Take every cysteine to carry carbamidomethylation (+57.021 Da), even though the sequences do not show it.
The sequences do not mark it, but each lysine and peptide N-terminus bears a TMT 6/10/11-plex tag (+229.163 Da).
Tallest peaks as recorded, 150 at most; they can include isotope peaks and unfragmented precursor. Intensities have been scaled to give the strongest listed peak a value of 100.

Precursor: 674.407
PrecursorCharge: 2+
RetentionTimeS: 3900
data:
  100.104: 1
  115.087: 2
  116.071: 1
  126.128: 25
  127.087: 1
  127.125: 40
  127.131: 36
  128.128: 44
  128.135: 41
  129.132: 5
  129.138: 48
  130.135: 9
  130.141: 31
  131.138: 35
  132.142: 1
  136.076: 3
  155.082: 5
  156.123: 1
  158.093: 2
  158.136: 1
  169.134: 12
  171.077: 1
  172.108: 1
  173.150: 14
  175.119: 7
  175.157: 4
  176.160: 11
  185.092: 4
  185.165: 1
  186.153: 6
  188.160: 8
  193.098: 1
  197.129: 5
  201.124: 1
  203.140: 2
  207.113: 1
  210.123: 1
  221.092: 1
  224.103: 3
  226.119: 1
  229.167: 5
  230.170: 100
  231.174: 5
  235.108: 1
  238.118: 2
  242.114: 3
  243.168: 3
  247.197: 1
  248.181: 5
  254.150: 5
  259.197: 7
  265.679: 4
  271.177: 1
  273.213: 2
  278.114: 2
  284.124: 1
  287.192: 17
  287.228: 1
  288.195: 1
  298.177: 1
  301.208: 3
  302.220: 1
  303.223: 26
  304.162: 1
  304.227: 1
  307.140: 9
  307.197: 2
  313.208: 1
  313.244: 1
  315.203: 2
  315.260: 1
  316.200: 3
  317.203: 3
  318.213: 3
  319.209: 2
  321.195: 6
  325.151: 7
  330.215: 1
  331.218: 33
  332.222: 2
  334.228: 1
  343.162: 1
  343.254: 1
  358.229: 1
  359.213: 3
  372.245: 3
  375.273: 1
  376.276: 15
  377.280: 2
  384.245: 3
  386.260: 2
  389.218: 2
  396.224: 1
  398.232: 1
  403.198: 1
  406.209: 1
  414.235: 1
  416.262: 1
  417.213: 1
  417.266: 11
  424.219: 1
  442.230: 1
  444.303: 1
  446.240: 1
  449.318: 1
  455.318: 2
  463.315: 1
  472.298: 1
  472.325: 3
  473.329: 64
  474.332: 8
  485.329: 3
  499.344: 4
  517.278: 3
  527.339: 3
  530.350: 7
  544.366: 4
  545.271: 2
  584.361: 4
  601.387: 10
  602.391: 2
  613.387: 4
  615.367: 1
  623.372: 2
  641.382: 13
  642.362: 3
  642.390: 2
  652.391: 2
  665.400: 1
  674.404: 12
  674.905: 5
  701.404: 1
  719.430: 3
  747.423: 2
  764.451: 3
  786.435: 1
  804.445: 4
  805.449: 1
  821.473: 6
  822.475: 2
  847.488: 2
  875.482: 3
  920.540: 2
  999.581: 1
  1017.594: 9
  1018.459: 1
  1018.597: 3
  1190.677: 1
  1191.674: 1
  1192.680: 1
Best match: TPVGYGAPK (very high, 99%)
Modifications: only the fixed ones
Elemental formula: C57[13C]8H104N12[15N]2O16
Neutral mass: 1346.799 Da
Order not shown by the fragments: none
Fragment matches:
- 376.276: y1
- 473.329: y2
- 544.366: y3
- 601.387: y4
- 764.451: y5
- 821.473: y6
- 920.540: y7
- 1017.594: y8
- 331.218: b1
- 527.339: b3
- 584.361: b4
- 747.423: b5
- 804.445: b6
- 875.482: b7
- 455.318: y2-18
- 786.435: b6-18
- 303.223: a1
- 499.344: a3
- 719.430: a5
- 847.488: a7
- 665.400: parent-18^2
- 674.404: parent^2
- 226.119: internal GAP
- 254.150: internal PVG
- 278.114: internal GYG
- 417.213: internal PVGY
- 545.271: internal PVGYGA
- 136.076: Imm-Y
- 230.170: intact tag
- 126.128: reporter
- 127.125: reporter
- 127.131: reporter
- 128.128: reporter
- 128.135: reporter
- 129.132: reporter
- 129.138: reporter
- 130.135: reporter
- 130.141: reporter
- 131.138: reporter
- 132.142: reporter 13C
- 231.174: intact tag 13C
- 304.227: a1 13C
- 332.222: b1 13C
- 377.280: y1 13C
- 474.332: y2 13C
- 602.391: y4 13C
- 674.905: parent^2 13C
- 805.449: b6 13C
- 822.475: y6 13C
- 1018.597: y8 13C

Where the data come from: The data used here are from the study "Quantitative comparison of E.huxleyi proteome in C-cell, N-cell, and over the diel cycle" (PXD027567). The material is from Emiliania huxleyi. Cleavage enzyme: trypsin. Fragmentation by HCD; spectra measured on Q Exactive HF.